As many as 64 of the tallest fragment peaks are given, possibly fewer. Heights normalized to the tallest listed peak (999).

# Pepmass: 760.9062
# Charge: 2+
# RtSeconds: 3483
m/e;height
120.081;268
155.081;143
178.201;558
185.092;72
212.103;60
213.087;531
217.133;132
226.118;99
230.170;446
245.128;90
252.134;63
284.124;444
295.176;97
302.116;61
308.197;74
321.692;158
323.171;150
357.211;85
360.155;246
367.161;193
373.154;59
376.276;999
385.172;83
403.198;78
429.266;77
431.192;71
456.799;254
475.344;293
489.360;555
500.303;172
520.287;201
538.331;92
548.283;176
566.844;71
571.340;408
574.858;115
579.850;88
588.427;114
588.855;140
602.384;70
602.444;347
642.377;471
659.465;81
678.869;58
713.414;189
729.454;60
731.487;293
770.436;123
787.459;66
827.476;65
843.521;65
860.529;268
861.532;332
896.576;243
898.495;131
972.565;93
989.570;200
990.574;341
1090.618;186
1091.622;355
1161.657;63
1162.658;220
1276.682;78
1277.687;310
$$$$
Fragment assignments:
ion	m/z
y1	376.276
y2	489.360
y3	602.444
y4	731.487
y5	860.529
y6	989.570
y7	1090.618
y8	1161.657
y9	1276.682
b2	245.128
b3	360.155
b4	431.192
a2	217.133
a4	403.198
int(PDA)	284.124
int(PDAT)	385.172
Imm-F	120.081
whole tag	230.170
Peptide call: FPDATEEELLK[TMT6plex]
Certainty: 99%
Mods: a TMT 6/10/11-plex tag on K11 | Chemical formula: C66[13C]4H110N13[15N]O23 | Calculated monoisotopic mass: 1519.7973 Da | Bond coverage: 9 of 10 | Source protein: Ras GTPase-activating-like protein IQGAP2 (Iqgap2, Q3UQ44) | Protein positions: 1088-1098 | Neutral mass: 1519.798 Da

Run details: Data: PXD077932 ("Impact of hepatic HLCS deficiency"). The sample was taken from Mus musculus. Recorded for this sample: run type: fraction series; material: liver; genotype: Hlcs floxed; time: 24 h fasted; tmt mix: eGFP-injected control and iCre-injected Hlcs liver knockout; fraction: 6. Proteins were proteolysed with trypsin. Instrument used: Orbitrap Fusion Lumos. Fragmentation used: HCD.